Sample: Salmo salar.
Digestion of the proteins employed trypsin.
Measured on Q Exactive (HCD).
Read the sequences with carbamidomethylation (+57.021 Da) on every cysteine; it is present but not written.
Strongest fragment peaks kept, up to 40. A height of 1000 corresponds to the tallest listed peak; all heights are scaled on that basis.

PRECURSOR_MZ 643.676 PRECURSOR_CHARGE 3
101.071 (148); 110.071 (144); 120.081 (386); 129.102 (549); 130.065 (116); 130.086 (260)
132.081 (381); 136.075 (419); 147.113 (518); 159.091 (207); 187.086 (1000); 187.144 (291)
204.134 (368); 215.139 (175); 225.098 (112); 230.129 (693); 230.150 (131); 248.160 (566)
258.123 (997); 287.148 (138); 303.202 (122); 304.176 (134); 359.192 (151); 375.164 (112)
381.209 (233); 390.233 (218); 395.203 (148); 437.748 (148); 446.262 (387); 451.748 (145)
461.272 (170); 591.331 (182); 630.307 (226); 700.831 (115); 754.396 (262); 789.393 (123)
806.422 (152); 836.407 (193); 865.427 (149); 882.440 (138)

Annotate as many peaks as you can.
- 147.113: y1+
- 248.160: y2+
- 591.331: y5+
- 754.396: y6+
- 304.176: b2+
- 806.422: b6+
- 129.102: y1-H2O+
- 130.086: y1-NH3+
- 230.150: y2-H2O+
- 359.192: y3-H2O+
- 865.427: y7-NH3+
- 287.148: b2-NH3+
- 789.393: b6-NH3+
- 395.203: b6-NH3++
- 451.748: b7-NH3++
- 375.164: PYN internal
- 101.071: Q immonium
- 120.081: F immonium
- 136.075: Y immonium

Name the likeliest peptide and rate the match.
FRKPYNLQQYTLETK
Confidence: 99%
Alternatives: none close

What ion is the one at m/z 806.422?
The annotation at m/z 806.422 is b6+, which stands for the first 6 residues (FRKPYN), charge 1+.

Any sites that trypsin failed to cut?
It contains 1, located after R2.

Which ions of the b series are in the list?
b2 and b6.

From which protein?
Complement component C8 beta chain (c8b, A0A1S3R506), residues 861 to 875.